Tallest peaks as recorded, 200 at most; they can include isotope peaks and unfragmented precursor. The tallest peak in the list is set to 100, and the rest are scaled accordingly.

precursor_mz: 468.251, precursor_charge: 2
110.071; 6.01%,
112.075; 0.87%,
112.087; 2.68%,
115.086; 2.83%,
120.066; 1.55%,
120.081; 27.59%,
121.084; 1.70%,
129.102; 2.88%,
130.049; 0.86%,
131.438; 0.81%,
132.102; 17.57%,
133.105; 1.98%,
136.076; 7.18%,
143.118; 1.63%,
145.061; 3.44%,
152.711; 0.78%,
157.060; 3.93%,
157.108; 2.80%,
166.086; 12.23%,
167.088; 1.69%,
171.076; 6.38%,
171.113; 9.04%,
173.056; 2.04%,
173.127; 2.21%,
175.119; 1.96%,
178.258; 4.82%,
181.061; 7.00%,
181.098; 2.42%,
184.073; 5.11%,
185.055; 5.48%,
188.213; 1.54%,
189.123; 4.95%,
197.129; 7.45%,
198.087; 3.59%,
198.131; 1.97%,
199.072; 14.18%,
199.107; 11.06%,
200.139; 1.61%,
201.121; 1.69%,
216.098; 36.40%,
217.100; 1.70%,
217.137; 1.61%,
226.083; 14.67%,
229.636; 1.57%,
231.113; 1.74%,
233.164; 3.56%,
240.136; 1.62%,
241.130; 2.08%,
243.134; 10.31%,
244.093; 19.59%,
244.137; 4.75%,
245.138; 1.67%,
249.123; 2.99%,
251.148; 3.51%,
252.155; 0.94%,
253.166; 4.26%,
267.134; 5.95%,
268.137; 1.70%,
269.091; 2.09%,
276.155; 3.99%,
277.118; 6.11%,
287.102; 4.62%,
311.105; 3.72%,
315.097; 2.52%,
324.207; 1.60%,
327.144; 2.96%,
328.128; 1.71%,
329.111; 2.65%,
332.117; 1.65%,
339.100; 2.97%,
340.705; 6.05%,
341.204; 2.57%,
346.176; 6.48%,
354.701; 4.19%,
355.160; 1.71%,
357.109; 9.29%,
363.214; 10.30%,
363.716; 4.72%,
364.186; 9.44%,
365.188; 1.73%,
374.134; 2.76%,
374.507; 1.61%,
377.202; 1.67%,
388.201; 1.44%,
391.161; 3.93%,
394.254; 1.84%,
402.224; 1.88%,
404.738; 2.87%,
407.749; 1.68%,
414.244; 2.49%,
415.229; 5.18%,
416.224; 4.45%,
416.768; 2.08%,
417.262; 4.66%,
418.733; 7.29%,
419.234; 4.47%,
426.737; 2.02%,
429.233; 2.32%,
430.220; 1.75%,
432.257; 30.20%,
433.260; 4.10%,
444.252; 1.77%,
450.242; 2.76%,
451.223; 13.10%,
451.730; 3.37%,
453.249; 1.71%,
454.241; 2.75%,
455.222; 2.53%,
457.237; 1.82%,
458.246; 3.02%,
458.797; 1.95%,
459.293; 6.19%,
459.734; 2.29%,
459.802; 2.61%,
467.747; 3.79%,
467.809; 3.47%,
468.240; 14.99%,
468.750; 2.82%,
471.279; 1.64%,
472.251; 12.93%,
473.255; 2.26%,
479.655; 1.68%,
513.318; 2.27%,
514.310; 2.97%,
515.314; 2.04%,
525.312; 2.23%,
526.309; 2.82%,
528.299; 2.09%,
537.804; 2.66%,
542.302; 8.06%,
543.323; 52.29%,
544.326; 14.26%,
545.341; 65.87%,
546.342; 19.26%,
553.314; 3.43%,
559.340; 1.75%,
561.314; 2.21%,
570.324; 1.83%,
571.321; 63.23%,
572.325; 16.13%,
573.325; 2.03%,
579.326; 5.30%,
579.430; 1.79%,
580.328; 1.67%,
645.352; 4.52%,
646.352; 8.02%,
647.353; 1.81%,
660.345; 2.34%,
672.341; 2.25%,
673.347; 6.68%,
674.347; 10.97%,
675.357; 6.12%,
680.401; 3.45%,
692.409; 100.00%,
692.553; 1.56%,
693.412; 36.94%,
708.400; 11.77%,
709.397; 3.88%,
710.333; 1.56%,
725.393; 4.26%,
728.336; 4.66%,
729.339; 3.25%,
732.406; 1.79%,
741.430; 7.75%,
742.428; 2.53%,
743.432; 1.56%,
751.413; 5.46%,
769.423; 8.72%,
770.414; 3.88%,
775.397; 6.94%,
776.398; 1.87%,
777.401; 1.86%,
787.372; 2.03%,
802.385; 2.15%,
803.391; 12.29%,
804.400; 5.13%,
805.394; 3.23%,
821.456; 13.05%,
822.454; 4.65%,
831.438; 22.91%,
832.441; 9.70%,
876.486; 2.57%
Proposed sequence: NEFLRSGL
Assignment confidence: 0.99
PTMs: none | Elemental formula: C41H66N12O13 | Monoisotopic mass: 934.4872 Da | Cleavages seen: 7 of 7 | Neutral mass: 934.487 Da | Order not shown by the fragments: none
Identified fragments:
ion	m/z
imm R-NH3	112.087
imm F	120.081
imm F 13C	121.084
y1	132.102
y1 13C	133.105
y2-H2O	171.113
y2	189.123
a2	216.098
a2 13C	217.100
b2-H2O	226.083
b2	244.093
y3	276.155
b3-NH3	374.134
b3	391.161
y7-H2O 2+	402.224
y4-H2O	414.244
y4-NH3	415.229
internal FLR	417.262
y4	432.257
y4 13C	433.260
p-NH3 2+	459.734
y5	545.341
y5 13C	546.342
b5	660.345
y6	692.409
y6 13C	693.412
b7-NH3	787.372
y7	821.456
y7 13C	822.454

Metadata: Taxonomy: Homo sapiens. Sample details: clinical group: acute myeloid leukemia; extract: HLA-bound peptides (immunoprecipitation). Enzyme field: none; sample not digested. The fragments were produced by HCD.